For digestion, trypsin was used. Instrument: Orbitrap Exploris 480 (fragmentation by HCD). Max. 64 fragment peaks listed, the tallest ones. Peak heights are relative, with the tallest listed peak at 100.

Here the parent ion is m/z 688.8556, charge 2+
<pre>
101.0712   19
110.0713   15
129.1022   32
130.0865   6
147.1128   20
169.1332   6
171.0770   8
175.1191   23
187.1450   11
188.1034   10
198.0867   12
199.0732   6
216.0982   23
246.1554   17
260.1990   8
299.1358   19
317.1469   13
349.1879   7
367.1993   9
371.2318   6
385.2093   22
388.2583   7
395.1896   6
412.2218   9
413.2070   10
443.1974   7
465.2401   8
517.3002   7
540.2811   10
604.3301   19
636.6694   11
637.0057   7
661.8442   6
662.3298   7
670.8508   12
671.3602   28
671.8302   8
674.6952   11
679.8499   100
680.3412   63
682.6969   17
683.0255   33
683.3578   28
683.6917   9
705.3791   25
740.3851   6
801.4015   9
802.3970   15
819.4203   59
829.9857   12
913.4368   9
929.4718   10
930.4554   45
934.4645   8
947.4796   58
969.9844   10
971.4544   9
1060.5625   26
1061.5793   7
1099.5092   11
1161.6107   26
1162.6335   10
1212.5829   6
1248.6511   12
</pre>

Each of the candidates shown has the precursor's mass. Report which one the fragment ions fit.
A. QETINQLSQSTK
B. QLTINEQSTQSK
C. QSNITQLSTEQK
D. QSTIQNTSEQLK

D; QSTIQNTSEQLK. Count of matched b and y ions: 2 for A, 2 for B, 5 for C and 13 for D.

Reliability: near certain, 99%
Fragment annotation:
101.0712  a1
129.1022  y1-H2O
130.0865  y1-NH3
147.1128  y1
188.1034  a2
198.0867  b2-H2O
199.0732  b2-NH3
216.0982  b2
260.1990  y2
299.1358  b3-H2O
317.1469  b3
371.2318  y3-NH3
388.2583  y3
412.2218  b4-H2O
413.2070  b4-NH3
465.2401  y8-H2O(2+)
517.3002  y4
540.2811  b5-H2O
604.3301  y5
679.8499  p-H2O(2+)
680.3412  p-NH3(2+)
705.3791  y6
801.4015  y7-H2O
802.3970  y7-NH3
819.4203  y7
929.4718  y8-H2O
930.4554  y8-NH3
947.4796  y8
971.4544  b9-H2O
1060.5625  y9
1099.5092  b10-H2O
1161.6107  y10
1212.5829  b11-H2O
1248.6511  y11